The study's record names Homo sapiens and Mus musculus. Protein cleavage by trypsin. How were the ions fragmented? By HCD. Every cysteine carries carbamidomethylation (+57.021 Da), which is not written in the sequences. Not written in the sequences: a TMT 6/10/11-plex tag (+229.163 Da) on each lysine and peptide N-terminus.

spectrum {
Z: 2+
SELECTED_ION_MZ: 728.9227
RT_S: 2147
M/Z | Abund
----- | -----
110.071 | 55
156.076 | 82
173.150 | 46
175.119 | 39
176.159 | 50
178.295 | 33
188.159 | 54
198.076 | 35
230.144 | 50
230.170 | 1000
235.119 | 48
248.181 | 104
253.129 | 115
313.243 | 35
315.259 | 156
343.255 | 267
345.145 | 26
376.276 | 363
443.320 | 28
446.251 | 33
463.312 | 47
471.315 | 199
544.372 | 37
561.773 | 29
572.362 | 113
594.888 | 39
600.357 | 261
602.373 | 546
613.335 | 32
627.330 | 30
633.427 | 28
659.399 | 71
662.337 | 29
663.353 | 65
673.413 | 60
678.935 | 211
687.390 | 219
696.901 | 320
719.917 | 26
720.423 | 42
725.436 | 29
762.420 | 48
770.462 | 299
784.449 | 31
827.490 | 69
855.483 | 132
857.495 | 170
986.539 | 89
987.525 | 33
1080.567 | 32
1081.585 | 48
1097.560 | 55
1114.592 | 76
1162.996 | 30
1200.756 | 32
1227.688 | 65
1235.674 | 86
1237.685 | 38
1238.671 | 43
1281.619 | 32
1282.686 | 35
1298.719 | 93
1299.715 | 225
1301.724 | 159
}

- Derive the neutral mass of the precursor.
  1455.831 Da [(m/z − 1.00728) × 2].

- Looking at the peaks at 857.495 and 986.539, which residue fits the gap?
  Observed 129.044, residue mass 129.043, matched to glutamate (E).

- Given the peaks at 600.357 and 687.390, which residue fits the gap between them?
  The observed gap, 87.033, agrees with the residue mass of serine (S), 87.032.

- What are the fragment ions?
  cleaved tag 230.170; y3 602.373; y1 376.276; y5 770.462; b1 343.255; b3 600.357; b4 687.390; b2 471.315; y6 857.495; a1 315.259; b6 855.483; a3 572.362; y7 986.539; y8 1114.592; a4 659.399; a6 827.490; y4 673.413; y8-NH3 1097.560; b8 1081.585; parent-H2O 2+ isotope 720.423; b5 784.449; a2 443.320; parent-H2O 2+ 719.917

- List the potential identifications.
  1. LQESPAPEK (confidence 99%)

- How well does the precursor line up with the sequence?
  Calculated m/z 728.9242 implies an error of -2.1 ppm.

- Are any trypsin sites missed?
  None were missed.

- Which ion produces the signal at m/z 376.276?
  The annotation at m/z 376.276 is y1, which stands for the last residue (K), charge 1+.